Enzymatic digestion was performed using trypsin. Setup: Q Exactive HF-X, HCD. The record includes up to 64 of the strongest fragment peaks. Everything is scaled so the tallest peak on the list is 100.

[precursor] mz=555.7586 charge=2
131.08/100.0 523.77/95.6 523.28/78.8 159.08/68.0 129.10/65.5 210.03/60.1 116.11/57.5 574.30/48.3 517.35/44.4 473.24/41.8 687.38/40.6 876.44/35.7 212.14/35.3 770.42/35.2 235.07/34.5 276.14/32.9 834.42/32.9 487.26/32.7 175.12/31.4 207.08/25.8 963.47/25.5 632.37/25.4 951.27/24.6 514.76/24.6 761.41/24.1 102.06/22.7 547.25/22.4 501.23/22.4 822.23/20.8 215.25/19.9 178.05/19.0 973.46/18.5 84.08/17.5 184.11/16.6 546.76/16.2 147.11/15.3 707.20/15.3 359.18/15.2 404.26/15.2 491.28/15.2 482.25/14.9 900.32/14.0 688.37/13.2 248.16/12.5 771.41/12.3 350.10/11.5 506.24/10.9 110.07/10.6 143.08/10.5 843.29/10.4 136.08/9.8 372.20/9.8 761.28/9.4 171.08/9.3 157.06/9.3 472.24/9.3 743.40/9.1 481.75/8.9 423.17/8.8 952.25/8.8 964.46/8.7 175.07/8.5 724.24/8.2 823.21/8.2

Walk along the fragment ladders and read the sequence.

Precursor record: m/z 555.7586 | charge 2+ | neutral mass 1109.503 Da.

The y ladder begins at 19.018 (water plus a proton) and is read from the C-terminus:
y1 147.11: +128.09 = K
y2 248.16: +101.05 = T
y3 404.26: +156.10 = R
y4 517.35: +113.09 = L/I
y5 632.37: +115.02 = D
y6 761.41: +129.04 = E
y7 876.44: +115.03 = D
y8 963.47: +87.03 = S
Delta mass, final y ion to intact peptide (MH+): 147.04 = M(+15.99)

b series (read from the N-terminus; start 1.007, a proton):
b2 235.07: +234.06 = possibly M(+15.99) + S
b3 350.10: +115.03 = D

The match is M(ox)SDEDLRTK (calculated mass 1109.502 Da). These steps cannot tell L from I.

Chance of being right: 99%
Explained peaks: 147.11 is y1, 248.16 is y2, 404.26 is y3, 517.35 is y4, 632.37 is y5, 761.41 is y6, 876.44 is y7, 963.47 is y8, 482.25 is y8^2, 235.07 is b2, 350.10 is b3, 129.10 is y1-H2O, 743.40 is y6-H2O, 372.20 is y6-H2O^2, 473.24 is y8-H2O^2, 171.08 is b2-CH4SO, 423.17 is b7-H2O^2, 207.08 is a2, 546.76 is prec-H2O^2, 547.25 is prec-NH3^2, 84.08 is imm(K-NH3), 102.06 is imm(E)